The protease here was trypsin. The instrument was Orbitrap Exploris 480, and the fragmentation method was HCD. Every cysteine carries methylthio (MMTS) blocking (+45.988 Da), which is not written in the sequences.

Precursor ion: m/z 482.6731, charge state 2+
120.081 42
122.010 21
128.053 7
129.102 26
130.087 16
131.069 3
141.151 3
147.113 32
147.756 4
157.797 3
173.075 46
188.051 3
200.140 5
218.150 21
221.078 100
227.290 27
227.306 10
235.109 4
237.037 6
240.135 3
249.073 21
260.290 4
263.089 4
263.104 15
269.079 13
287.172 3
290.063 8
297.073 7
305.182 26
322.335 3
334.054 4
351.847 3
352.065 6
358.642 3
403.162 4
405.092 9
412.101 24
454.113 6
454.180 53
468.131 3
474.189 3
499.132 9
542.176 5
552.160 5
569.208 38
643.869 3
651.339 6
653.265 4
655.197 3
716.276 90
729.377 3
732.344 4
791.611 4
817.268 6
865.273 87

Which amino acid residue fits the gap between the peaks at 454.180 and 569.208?
Observed difference: 115.028. Matching residue: aspartate (D). Residue mass: 115.027.

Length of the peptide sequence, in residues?
Number of residues: 8.

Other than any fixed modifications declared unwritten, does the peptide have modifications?
Negative.

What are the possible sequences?
VCFDCSAK
Estimated confidence: 99%

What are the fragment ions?
120.081 = F immonium, 129.102 = y(1)-H2O, 130.087 = y(1)-NH3, 147.113 = y(1), 200.140 = y(2)-H2O, 218.150 = y(2), 221.078 = a(2), 235.109 = internal FD-CO, 237.037 = internal CS, 249.073 = b(2), 263.104 = internal FD, 269.079 = internal CF-CO, 287.172 = y(3)-H2O, 297.073 = internal CF, 305.182 = y(3), 334.054 = internal DCS-H2O, 352.065 = internal DCS, 358.642 = y(6)^2+, 412.101 = internal CFD, 454.180 = y(4), 499.132 = internal FDCS, 569.208 = y(5), 716.276 = y(6), 865.273 = y(7)

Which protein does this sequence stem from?
Probable ADP-ribosylation factor GTPase-activating protein AGD9 (AGD9, Q9FIQ0), residues 24 to 31 (not unique: other genes encoding it, 4).